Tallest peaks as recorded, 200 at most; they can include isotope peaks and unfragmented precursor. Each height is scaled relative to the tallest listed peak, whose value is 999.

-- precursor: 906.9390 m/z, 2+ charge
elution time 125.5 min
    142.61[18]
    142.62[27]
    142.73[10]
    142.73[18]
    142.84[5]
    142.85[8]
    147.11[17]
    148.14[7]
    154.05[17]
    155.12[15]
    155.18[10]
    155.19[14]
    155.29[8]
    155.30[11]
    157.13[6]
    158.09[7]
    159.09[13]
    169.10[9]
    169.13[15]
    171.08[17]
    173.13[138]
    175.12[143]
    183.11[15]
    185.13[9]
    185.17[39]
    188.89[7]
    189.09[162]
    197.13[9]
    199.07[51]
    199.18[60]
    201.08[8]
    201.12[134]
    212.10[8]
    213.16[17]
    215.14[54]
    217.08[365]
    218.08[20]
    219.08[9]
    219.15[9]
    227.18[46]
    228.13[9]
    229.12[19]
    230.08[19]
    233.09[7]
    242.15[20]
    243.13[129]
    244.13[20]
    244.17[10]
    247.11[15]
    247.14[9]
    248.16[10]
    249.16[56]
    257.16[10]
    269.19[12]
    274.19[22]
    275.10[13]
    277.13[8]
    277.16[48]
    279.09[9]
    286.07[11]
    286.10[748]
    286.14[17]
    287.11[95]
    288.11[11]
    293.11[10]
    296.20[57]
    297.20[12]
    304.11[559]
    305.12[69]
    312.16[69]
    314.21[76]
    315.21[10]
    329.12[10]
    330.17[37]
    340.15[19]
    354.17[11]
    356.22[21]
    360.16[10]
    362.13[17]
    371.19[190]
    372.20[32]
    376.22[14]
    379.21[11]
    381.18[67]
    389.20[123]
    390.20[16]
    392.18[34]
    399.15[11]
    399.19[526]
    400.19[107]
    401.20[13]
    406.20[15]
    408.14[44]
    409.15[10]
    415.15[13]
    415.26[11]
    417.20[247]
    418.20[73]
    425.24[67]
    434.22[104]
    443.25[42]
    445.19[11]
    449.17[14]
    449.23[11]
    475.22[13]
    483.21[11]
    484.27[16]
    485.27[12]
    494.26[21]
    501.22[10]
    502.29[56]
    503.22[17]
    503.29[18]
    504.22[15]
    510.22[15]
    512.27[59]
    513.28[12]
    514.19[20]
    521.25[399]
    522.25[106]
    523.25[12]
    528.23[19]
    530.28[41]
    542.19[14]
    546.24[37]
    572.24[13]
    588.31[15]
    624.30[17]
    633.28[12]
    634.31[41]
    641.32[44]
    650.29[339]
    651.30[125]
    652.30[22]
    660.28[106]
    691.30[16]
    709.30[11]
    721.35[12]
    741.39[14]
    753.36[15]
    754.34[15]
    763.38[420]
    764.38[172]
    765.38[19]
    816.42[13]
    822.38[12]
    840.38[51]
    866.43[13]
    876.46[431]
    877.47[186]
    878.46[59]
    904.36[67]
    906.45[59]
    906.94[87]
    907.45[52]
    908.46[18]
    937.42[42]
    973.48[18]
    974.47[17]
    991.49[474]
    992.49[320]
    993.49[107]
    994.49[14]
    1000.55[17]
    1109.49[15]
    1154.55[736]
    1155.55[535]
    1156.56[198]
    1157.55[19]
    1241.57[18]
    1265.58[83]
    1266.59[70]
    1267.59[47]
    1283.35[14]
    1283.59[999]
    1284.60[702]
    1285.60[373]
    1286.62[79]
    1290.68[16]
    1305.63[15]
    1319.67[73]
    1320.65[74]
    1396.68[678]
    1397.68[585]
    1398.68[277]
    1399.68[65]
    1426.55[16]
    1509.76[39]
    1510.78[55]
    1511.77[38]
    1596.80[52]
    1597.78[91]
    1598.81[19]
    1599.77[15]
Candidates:
1) SESIIEYDILESC(cam)VR [very high]
Modified residues: carbamidomethylation on C13 | Elemental formula: C77H125N19O29S | Bonds covered: 13 of 14 | Order not fixed by the main ion series: S1-E2
Ion assignments: y1-NH3 at 158.09, internal SI-CO at 173.13, y1 at 175.12, internal SI-H2O at 183.11, a2 at 189.09, b2-H2O at 199.07, internal II-CO at 199.18, internal SI at 201.12, internal IE-CO at 215.14, b2 at 217.08, b2+i at 218.08, internal II at 227.18, internal DI at 229.12, internal IE at 243.13, y2-NH3 at 257.16, y2 at 274.19, internal EY-H2O at 275.10, b3-H2O at 286.10, b3-H2O+i at 287.11, b3-H2O+2i at 288.11, internal EY at 293.11, internal SII-H2O at 296.20, internal SII-H2O+i at 297.20, b3 at 304.11, b3+i at 305.12, internal ESI-H2O at 312.16, internal SII at 314.21, internal ESI at 330.17, internal IIE at 356.22, a4 at 389.20, a4+i at 390.20, internal YDI at 392.18, b4-H2O at 399.19, b4-H2O+i at 400.19, b4-H2O+2i at 401.20, internal IEY at 406.20, internal EYD at 408.14, internal EYD+i at 409.15, b4 at 417.20, b4+i at 418.20, y3 at 434.22, internal ESII at 443.25, a5 at 502.29, a5+i at 503.29, b5-H2O at 512.27, b5-H2O+i at 513.28, y4 at 521.25, y4+i at 522.25, y4+2i at 523.25, b5 at 530.28, b6-H2O at 641.32, y5 at 650.29, y5+i at 651.30, y5+2i at 652.30, y6 at 763.38, y6+i at 764.38, y6+2i at 765.38, y7 at 876.46, y7+i at 877.47, y7+2i at 878.46, parent^2 at 906.94, b8 at 937.42, y8-H2O at 973.48, y8-NH3 at 974.47, y8 at 991.49, y8+i at 992.49, y8+2i at 993.49, y8+3i at 994.49, y9 at 1154.55, y9+i at 1155.55, y9+2i at 1156.56, y9+3i at 1157.55, y10-H2O at 1265.58, y10-H2O+i at 1266.59, y10-H2O+2i at 1267.59, y10 at 1283.59, y10+i at 1284.60, y10+2i at 1285.60, y11 at 1396.68, y11+i at 1397.68, y11+2i at 1398.68, y11+3i at 1399.68, y12 at 1509.76, y12+i at 1510.78, y12+2i at 1511.77, y13 at 1596.80

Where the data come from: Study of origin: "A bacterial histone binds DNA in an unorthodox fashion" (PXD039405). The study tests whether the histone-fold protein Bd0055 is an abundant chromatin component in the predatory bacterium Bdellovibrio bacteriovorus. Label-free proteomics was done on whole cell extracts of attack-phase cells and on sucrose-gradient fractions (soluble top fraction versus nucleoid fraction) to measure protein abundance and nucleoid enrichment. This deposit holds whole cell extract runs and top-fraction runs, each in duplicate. Sample conditions: organism: Bdellovibrio bacteriovorus; material: cells; extract: whole cell extract; method: Q Exactive, HCD, 120 min gradient. The proteins had been digested by trypsin. The technique used to fragment the peptides was HCD.